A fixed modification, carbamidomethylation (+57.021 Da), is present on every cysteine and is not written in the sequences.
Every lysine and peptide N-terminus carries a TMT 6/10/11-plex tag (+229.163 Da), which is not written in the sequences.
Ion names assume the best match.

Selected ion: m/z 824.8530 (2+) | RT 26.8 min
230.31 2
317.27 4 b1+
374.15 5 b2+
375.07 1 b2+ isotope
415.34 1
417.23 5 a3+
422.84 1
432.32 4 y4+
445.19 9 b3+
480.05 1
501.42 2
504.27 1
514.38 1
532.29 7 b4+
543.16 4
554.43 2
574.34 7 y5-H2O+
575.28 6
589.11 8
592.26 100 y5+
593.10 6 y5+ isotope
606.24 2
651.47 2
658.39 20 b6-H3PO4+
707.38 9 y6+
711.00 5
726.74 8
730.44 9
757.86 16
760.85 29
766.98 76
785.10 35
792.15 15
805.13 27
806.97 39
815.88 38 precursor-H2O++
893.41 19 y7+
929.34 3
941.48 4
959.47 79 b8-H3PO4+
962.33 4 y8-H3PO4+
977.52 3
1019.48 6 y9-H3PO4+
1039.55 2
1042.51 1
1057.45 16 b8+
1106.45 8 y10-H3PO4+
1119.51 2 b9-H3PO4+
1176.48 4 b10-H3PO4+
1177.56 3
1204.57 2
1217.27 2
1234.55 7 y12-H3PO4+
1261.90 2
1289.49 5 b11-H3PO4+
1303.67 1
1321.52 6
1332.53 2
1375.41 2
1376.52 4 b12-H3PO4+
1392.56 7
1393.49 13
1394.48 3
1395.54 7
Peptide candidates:
- SGASGS[+79.9663]WDCGLSR: firm, 99%
Molecular formula: C61[13C]4H103N19[15N]O26PS | Calculated mass: 1647.6915 Da | Mass error: -0.0 ppm | Intensity explained: 51% | Bond coverage: 8 of 12 | From protein: Docking protein 1 (DOK1, Q99704) | Protein's organism: Homo sapiens

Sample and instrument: The sample derives from Homo sapiens. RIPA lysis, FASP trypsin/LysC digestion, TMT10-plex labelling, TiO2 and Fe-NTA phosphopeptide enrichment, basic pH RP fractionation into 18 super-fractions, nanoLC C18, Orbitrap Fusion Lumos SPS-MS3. Sample conditions: strain: ALL-5 primary acute lymphoblastic leukemia cells; material: cells (G1 phase, elutriated); health: acute lymphoblastic leukemia; medium: Iscove's Modified Dulbecco's Medium with supplements; extract: phosphopeptide enriched (TiO2 and Fe-NTA). Enzyme: trypsin. These spectra were measured on Orbitrap Fusion Lumos. Low-resolution MS/MS; allow 0.5 m/z on fragment masses.